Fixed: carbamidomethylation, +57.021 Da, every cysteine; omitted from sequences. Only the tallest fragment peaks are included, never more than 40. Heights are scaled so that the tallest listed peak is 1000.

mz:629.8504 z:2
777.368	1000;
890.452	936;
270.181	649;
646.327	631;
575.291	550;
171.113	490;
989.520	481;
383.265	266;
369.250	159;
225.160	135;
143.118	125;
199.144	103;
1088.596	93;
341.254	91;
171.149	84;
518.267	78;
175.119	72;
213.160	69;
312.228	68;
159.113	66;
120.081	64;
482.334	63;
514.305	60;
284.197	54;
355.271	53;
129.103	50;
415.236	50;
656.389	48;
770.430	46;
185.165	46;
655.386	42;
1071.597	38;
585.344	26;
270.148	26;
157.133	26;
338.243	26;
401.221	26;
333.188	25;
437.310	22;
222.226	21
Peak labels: 143.12 a2 | 171.11 b2 | 171.15 VV-CO internal | 175.12 y1 | 185.17 VL-CO internal | 199.14 VV internal | 213.16 VL internal | 270.18 b3 | 312.23 VVL internal | 333.19 y3 | 341.25 a4 | 369.25 b4 | 383.27 AVVL internal | 415.24 VLMA internal | 482.33 b5 | 518.27 y5 | 575.29 y6 | 646.33 y7 | 777.37 y8 | 890.45 y9 | 989.52 y10 | 1088.60 y11
Candidate: VAVVLMAGGQGTR [0.99]
Mass error: -0.1 ppm
Matched intensity: 88%
From protein: UDP-N-acetylglucosamine diphosphorylase (BJF96_g807, A0A2J8F5S4)
Residues: 127-139
Species: Verticillium dahliae
Stretches of unproven order: V1-A2, G9-Q10, G11-T12

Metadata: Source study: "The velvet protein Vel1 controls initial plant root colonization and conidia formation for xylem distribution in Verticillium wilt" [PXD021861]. Species sampled: Verticillium dahliae JR2. The sample: strain: JR2; material: mycelium; medium: potato dextrose medium; time: 72 h growth; extract: GFP-Trap affinity pull-down. The digesting enzyme was trypsin. For these measurements the instrument was Q Exactive HF. These are deconvoluted peaks, so an ion of higher charge, the precursor included, can appear at its 1+ m/z.